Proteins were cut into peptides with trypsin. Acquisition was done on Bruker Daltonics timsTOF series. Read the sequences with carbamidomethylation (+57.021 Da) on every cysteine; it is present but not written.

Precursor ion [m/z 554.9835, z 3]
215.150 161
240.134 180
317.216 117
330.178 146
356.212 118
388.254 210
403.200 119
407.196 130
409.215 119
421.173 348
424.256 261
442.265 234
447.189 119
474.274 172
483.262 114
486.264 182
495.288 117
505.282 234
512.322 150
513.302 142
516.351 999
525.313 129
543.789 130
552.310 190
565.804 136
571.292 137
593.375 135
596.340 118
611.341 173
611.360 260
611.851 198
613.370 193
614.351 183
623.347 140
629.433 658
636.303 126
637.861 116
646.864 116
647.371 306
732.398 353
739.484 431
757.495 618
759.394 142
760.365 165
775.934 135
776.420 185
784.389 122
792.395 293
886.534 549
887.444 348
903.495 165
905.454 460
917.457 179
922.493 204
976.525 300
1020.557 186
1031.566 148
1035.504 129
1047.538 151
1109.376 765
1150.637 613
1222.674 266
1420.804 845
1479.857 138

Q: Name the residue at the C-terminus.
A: K (lysine).

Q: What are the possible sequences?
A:
* LEKAATYEQIKAAVK - confident

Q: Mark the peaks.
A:
516.351 → y5+
1420.804 → y13+
629.433 → y6+
757.495 → y7+
1150.637 → y10+
886.534 → y8+
421.173 → int. YEQ
424.256 → b4-H2O+
442.265 → b4+
388.254 → y4+
614.351 → b6+
611.341 → y11++
474.274 → y13+++
513.302 → b5+
759.394 → b7-H2O+
596.340 → b6-H2O+
317.216 → y3+
495.288 → b5-H2O+
637.861 → y12-H2O++
646.864 → y12++